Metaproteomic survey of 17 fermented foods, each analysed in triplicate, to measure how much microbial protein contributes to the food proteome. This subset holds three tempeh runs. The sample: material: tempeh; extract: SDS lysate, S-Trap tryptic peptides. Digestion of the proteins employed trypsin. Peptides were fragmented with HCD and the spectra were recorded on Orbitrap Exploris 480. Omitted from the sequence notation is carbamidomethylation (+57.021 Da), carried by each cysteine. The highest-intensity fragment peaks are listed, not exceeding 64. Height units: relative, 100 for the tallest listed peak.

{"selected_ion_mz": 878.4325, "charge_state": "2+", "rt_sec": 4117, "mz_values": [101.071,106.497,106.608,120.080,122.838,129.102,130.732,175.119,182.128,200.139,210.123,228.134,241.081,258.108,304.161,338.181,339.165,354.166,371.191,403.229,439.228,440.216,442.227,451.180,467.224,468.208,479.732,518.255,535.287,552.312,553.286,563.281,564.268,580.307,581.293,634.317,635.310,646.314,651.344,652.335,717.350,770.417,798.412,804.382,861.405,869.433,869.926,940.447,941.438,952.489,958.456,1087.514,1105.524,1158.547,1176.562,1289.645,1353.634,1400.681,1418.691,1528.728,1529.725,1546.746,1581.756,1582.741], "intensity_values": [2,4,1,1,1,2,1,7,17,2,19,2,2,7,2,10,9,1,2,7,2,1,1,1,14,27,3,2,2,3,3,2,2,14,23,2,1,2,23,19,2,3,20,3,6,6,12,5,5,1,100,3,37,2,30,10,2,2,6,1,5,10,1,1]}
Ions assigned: 175.119: y1; 304.161: y2; 403.229: y3; 518.255: y4; 646.314: y5; 717.350: y6; 804.382: y7; 861.405: y8; 958.456: y9; 479.732: y9(2+); 1105.524: y10; 1176.562: y11; 1289.645: y12; 1400.681: y13; 1528.728: y14; 228.134: b2; 467.224: b4; 580.307: b5; 651.344: b6; 798.412: b7; 952.489: b9; 1353.634: b13; 1581.756: b15; 940.447: y9-H2O; 941.438: y9-NH3; 1087.514: y10-H2O; 1158.547: y11-H2O; 210.123: b2-H2O; 338.181: b3-H2O; 339.165: b3-NH3; 563.281: b5-NH3; 634.317: b6-NH3; 101.071: a1; 200.139: a2; 439.228: a4; 552.312: a5; 770.417: a7; 869.433: precursor-H2O(2+); 869.926: precursor-NH3(2+); 120.080: F immonium
Best match: QVQE[-18.0106]LAFPGSAQDVER
How sure: low, 50%
Alternatives: -
Observed mass: 1754.850 Da